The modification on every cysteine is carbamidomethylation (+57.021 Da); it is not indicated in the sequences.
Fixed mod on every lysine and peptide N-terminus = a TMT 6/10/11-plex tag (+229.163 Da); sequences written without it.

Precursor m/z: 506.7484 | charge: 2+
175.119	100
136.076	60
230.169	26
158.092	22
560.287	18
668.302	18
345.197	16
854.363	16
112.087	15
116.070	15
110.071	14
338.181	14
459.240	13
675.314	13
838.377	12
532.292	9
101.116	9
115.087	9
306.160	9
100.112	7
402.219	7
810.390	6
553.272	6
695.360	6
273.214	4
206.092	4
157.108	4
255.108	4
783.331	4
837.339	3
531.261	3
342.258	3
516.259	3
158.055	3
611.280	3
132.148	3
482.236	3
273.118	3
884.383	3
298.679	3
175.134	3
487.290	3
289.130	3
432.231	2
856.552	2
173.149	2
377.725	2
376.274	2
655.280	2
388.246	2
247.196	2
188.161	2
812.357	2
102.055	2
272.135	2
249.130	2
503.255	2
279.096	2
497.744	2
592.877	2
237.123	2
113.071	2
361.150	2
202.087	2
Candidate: GDESGYR, probability 55% or DGESGYR, probability 5% or another sequence or form, probability 40%
The peaks leave doubt about the order of one residue pair.
Neutral mass: 1011.482 Da
Annotated peaks, assuming the first:
| m/z | ion |
|---|---|
| 102.055 | E immonium |
| 112.087 | R-NH3 immonium |
| 136.076 | Y immonium |
| 157.108 | y_1-H2O |
| 158.092 | y_1-NH3 |
| 175.119 | y_1 |
| 230.169 | cleaved tag |
| 338.181 | y_2 |
| 402.219 | b_2 |
| 482.236 | y_4 |
| 497.744 | prec-H2O^2 |
| 531.261 | b_3 |
| 611.280 | y_5 |
| 675.314 | b_5 |
| 838.377 | b_6 |

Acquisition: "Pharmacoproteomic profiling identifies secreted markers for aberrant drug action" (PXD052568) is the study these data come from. The sample derives from Homo sapiens. Recorded for this sample: strain: HepaRG. Proteolysis was carried out with trypsin.